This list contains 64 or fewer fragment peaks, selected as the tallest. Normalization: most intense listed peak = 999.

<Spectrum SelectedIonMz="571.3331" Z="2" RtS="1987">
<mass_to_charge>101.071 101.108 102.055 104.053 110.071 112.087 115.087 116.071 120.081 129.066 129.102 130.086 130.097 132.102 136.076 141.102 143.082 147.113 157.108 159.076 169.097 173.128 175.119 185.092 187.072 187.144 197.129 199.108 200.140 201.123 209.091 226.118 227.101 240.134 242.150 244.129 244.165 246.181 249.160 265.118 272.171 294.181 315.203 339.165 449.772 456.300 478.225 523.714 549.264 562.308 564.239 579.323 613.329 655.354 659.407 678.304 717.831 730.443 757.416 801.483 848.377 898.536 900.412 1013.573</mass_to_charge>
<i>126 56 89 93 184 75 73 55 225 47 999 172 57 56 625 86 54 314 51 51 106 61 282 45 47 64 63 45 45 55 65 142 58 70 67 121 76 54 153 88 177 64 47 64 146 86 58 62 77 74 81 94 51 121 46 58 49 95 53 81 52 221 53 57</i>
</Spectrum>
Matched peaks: 147.113 (y1 +K), 246.181 (y2 +V), 659.407 (y6), 730.443 (y7 +A), 801.483 (y8 +A), 898.536 (y9 +P), 449.772 (y9²⁺), 244.129 (b2 +KD), 129.102 (y1-H2O), 130.086 (y1-NH3), 226.118 (b2-H2O), 227.101 (b2-NH3), 101.108 (a1), 240.134 (int(PAA)), 242.150 (int(AAV))
Top hit: KDPAAVNSLVK, 99%
Modified residues: none | Precursor error: +1.2 ppm | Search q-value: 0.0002 | Source protein: Bifunctional lysine-specific demethylase and histidyl-hydroxylase NO66 (NO66, Q7K4H4) | Organism: Drosophila melanogaster | Measured neutral mass: 1140.652 Da | Order not shown by the fragments: K1-D2, V6-L9

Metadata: This sample is of Drosophila melanogaster origin. For digestion, trypsin was used. Instrument: Q Exactive, HCD.